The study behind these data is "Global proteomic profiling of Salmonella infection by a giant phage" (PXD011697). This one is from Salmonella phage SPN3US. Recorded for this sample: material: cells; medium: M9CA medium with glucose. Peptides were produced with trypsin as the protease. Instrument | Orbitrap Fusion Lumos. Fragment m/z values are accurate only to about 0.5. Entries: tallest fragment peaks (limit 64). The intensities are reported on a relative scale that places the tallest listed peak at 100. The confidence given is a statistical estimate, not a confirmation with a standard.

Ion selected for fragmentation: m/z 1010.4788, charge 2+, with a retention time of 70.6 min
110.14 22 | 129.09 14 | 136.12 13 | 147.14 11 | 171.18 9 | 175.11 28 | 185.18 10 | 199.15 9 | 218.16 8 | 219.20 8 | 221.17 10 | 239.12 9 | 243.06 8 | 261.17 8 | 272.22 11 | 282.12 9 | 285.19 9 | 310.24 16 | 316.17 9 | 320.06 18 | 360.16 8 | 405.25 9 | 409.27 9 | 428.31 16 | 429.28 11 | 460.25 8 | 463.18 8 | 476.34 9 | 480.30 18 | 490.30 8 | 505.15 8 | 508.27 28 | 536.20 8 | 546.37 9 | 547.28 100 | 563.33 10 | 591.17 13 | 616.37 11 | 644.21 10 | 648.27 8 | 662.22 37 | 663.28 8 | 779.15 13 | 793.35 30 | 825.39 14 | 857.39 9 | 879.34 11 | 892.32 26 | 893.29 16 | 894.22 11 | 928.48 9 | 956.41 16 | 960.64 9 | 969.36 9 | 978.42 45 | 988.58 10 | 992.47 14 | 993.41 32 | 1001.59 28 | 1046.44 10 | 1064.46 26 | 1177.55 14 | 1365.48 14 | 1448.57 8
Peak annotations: 110.14 is H immonium; 171.18 is a2+; 175.11 is y1+; 199.15 is b2+; 360.16 is y3-NH3+; 480.30 is a5+; 508.27 is b5+; 547.28 is y5+; 644.21 is y6-H2O+; 662.22 is y6+; 663.28 is y6+ iso1; 793.35 is y7+; 825.39 is y15++ or b8-H2O+; 892.32 is y8+; 893.29 is y8+ iso1; 956.41 is b9+; 993.41 is y9+; 1001.59 is p-H2O++; 1046.44 is y10-H2O+; 1064.46 is y10+; 1177.55 is y11+; 1365.48 is y13+
ID: VVGDHM[Oxidation]GMLATVMN[Deamidated]GLAMR
Confidence: 90%
Other candidates: VVGDHMGM[Oxidation]LATVMN[Deamidated]GLAMR [5%]
Modified residues: oxidation on M6 and deamidation on N14
Molecular formula: C83H142N24O26S4
Calculated mass: 2018.9410 Da
Precursor error: +1.0 ppm
Explained intensity: 52%
Backbone bonds with an ion: 11 of 18
Neutral mass: 2018.943 Da
Order taken from the database: G3-H5, G7-M8, G15-M18